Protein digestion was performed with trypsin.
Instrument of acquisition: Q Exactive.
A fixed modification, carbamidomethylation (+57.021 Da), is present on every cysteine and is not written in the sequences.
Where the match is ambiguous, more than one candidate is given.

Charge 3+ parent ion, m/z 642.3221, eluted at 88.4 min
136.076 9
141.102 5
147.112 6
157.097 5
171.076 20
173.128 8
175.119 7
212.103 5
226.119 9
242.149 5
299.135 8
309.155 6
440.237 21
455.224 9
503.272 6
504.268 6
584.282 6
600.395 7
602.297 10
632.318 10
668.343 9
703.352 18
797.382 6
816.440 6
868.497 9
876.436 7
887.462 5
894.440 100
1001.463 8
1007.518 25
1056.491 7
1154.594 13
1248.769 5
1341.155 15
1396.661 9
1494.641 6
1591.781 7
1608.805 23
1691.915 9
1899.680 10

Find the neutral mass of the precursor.
1923.944 Da = 3 × (m/z − 1.00728).

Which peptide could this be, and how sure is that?
STQPAGTQFLPELDHQR (99%)

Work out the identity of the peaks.
171.076 -> b2-H2O | 175.119 -> y1 | 226.119 -> QP internal | 299.135 -> b3-H2O | 440.237 -> y3 | 455.224 -> PAGTQ internal | 504.268 -> y8(2+) | 668.343 -> y5 | 797.382 -> y6 | 876.436 -> y7-H2O | 894.440 -> y7 | 1007.518 -> y8 | 1154.594 -> y9 | 1591.781 -> y14-NH3 | 1608.805 -> y14

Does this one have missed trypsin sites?
Zero.

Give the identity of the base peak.
Assignment for m/z 894.440: y7, i.e. the last 7 residues (PELDHQR), charge 1+.